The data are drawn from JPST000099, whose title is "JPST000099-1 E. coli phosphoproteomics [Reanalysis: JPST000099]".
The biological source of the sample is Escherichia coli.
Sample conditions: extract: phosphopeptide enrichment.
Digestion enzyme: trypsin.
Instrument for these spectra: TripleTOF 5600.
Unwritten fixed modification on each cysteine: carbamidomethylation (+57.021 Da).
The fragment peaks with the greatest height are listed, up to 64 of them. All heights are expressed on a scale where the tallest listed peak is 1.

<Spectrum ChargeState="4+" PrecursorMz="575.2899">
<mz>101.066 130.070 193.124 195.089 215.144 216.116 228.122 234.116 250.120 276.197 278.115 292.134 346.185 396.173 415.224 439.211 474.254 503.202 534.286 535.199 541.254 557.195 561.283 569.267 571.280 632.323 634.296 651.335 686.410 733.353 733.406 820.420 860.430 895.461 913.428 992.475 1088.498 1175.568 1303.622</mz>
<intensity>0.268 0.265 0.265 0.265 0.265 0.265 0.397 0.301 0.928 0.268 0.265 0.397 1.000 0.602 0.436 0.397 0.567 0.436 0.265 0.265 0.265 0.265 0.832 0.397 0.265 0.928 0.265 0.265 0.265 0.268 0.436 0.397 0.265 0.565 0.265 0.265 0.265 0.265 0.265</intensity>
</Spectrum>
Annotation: 346.185 = y3 +GNR, 561.283 = y5 +SQ, 632.323 = y6 +A, 733.353 = y7 +T, 278.115 = b2 +NY, 1088.498 = y11-H2O, 1303.622 = y13-H2O, 860.430 = b7-H2O, 1175.568 = b10-NH3, 250.120 = a2
First choice: NYYQLPVVQSGTQSTASQGNR
Estimated probability: 90%
Formula: C97H152N30O35 | Monoisotopic mass: 2297.1036 Da | Precursor mass error: +11.7 ppm | Bonds covered: 5 of 20 | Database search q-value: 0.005 | Protein: Intermembrane transport lipoprotein PqiC (pqiC, P0AB10) | Protein positions: 24-44 | Order not fixed by the main ion series: N1-Y2, Y3-S14, S17-Q18, G19-R21